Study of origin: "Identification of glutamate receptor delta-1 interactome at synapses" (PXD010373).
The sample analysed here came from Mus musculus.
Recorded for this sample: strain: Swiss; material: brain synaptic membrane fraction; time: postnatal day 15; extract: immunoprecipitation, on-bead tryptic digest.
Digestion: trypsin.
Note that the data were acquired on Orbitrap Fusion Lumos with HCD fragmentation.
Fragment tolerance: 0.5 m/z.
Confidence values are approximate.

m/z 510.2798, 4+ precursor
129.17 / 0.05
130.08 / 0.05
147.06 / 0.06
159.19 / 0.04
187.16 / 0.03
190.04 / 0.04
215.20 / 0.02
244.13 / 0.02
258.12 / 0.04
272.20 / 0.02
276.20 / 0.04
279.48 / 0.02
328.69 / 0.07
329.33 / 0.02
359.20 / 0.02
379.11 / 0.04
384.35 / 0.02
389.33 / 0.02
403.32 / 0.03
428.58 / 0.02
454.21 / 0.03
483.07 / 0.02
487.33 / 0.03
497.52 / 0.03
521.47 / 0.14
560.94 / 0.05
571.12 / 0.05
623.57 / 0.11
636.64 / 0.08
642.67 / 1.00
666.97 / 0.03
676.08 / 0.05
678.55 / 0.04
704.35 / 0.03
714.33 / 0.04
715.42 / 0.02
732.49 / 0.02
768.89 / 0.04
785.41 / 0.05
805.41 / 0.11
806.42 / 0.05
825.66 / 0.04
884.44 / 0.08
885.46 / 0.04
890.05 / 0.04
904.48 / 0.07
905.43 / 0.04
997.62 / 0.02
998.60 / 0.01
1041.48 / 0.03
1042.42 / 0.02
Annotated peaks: y1 147.06; y2 276.20; y3 389.33; y5 704.35; y6 805.41; y6^2+ 403.32; y7 904.48; y8 1041.48; y8^2+ 521.47; y15^3+ 623.57; y16^3+ 642.67; b7 785.41; b9 997.62; b13^2+ 732.49; b14^2+ 825.66; y1-18 129.17; y2-18 258.12; a3 272.20; immonium W 159.19; y6 iso1 806.42; y7 iso1 905.43; b9 iso1 998.60; y8 iso1 1042.42
Putative peptide: LGEREVTLVHVTEWIEK
Conf.: secure
Matched intensity: 66%
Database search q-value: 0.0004
Source protein: Testis-expressed protein 2 (Tex2, Q6ZPJ0)
Residues: 1065-1081
Taxon: Mus musculus
Order not shown by the fragments: E3-T7, L8-V9